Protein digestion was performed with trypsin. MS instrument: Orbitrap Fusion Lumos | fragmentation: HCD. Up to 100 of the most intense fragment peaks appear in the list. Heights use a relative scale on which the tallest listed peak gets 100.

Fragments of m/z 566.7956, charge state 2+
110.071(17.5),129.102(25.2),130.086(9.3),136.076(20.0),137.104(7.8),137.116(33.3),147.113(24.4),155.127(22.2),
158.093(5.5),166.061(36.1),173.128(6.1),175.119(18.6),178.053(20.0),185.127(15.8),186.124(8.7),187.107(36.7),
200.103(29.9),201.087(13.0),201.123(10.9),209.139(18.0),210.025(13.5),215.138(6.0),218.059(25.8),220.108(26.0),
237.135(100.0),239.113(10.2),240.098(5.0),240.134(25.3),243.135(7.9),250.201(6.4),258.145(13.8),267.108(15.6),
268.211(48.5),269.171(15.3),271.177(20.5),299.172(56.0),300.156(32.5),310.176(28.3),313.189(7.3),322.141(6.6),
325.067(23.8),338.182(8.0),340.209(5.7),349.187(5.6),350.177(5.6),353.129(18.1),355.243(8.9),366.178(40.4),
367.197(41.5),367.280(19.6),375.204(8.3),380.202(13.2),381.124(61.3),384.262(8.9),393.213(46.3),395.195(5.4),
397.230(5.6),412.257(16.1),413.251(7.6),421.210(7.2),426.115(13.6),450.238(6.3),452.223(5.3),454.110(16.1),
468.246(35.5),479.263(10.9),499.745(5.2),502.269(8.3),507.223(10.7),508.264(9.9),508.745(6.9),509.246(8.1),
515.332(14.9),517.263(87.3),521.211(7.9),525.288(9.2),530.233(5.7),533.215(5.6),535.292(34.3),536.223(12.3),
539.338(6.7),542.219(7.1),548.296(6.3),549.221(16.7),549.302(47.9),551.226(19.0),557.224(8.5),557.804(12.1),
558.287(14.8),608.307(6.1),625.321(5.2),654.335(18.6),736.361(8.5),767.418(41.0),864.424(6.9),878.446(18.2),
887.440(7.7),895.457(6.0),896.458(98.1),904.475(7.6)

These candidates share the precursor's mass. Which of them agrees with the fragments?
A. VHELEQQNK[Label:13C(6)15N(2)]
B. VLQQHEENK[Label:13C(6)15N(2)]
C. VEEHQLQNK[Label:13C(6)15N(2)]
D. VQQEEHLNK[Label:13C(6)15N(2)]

Answer: A
Tally of matched b and y ions: 15 for A, 4 for B, 7 for C and 4 for D.

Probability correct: 99%
Marked peaks:
110.071 immonium H
137.116 y1-H2O
155.127 y1
209.139 a2
237.135 b2
240.134 b4^2+
269.171 y2
338.182 a3
366.178 b3
375.204 y6-H2O^2+
380.202 y3-NH3
397.230 y3
479.263 b4
508.264 y4-NH3
508.745 y8-NH3^2+
509.246 y8-NH3^2+ isotope
517.263 y8^2+
525.288 y4
558.287 precursor-NH3^2+
608.307 b5
654.335 y5
736.361 b6
767.418 y6
864.424 b7
878.446 y7-H2O
896.458 y7